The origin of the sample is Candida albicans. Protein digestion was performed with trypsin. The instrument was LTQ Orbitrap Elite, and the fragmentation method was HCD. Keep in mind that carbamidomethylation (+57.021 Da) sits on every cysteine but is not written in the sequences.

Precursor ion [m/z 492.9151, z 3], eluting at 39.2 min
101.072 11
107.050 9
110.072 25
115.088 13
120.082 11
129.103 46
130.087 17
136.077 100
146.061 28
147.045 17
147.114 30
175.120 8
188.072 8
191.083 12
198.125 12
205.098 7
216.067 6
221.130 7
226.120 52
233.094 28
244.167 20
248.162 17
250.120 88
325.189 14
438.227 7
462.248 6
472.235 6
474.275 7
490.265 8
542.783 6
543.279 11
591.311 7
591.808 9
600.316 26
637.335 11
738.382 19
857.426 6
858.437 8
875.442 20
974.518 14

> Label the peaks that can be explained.
y1 +K	147.114
y2 +T	248.162
y4 +NQ	490.265
y5 +F	637.335
y6 +T	738.382
y7 +H	875.442
y7++	438.227
y8 +V	974.518
y10++ +PQ	600.316
y1-H2O	129.103
y1-NH3	130.087
y7-H2O	857.426
y9-H2O++	542.783
y9-NH3++	543.279
y10-H2O++	591.311
y10-NH3++	591.808
a2	250.120
int PQ-CO	198.125
int PQ	226.120
int PQV	325.189
int PQVH	462.248
imm Q	101.072
imm H	110.072
imm F	120.082
imm Y	136.077

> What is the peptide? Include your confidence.
NYPQVHTFNQTK - 99%

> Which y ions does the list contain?
y1, y2, y4, y5, y6, y7, y8 and y10.